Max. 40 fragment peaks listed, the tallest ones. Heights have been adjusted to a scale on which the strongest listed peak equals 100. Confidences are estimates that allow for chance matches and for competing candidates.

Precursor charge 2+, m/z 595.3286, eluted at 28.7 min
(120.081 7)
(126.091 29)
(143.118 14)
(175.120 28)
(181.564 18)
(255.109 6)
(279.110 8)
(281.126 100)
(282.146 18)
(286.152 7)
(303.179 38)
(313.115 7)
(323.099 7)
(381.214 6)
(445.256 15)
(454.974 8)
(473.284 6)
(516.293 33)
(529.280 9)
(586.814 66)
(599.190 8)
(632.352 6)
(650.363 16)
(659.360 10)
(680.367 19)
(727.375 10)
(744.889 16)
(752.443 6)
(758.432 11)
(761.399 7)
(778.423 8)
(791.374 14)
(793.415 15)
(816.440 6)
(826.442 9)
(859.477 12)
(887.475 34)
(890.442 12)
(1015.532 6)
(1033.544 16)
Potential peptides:
1. RFNIQVEQR [almost certain]
Monoisotopic mass: 1188.6364 Da
Error: +5.3 ppm
Matched intensity: 35%
Backbone bonds with an ion: 5 of 8
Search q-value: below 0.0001
Species: Saccharomyces cerevisiae
Assignments:
m/z 120.081: imm F
m/z 175.120: y(1)
m/z 286.152: y(2)-NH3
m/z 303.179: y(2)
m/z 586.814: p-NH3²⁺
m/z 659.360: b(5)
m/z 758.432: b(6)
m/z 859.477: a(7)
m/z 887.475: b(7)
m/z 1015.532: b(8)
m/z 1033.544: y(8)

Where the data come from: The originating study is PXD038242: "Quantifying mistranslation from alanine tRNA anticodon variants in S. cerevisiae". Taxon: Saccharomyces cerevisiae. Experimental condition: material: cells; medium: medium lacking leucine and uracil. The protein sample was treated with trypsin for digestion. Instrument and fragmentation method: Orbitrap Eclipse, HCD.